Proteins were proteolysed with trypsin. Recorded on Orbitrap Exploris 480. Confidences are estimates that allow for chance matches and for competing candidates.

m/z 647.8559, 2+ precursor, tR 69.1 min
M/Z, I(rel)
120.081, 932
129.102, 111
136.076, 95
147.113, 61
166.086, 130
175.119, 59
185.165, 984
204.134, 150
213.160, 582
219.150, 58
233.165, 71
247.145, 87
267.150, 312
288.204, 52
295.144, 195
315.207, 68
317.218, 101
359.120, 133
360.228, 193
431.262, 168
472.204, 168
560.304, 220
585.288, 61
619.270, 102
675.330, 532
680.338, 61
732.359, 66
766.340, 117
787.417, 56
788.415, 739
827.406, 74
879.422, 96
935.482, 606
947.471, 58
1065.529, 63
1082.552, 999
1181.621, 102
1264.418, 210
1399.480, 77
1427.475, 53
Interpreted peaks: 1082.552 y9, 185.165 a2, 120.081 Imm-F, 788.415 y7, 935.482 y8, 213.160 b2, 675.330 y6, 267.150 int. FF-CO, 560.304 y5, 295.144 int. FF, 360.228 b3, 431.262 y4, 472.204 int. IDEN, 204.134 y2, 359.120 int. DEN, 129.102 y1-H2O, 1181.621 y10, 317.218 y3, 247.145 int. VF, 1065.529 y9-NH3, 147.113 y1, 219.150 int. VF-CO
Possible sequences:
1. IVFFIDENIGK | confident, 99%
Modifications: none; Elemental formula: C62H95N13O17; Monoisotopic mass: 1293.6969 Da; Error: +0.3 ppm; Matched intensity: 83%; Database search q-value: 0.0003; Order not fixed by the main ion series: none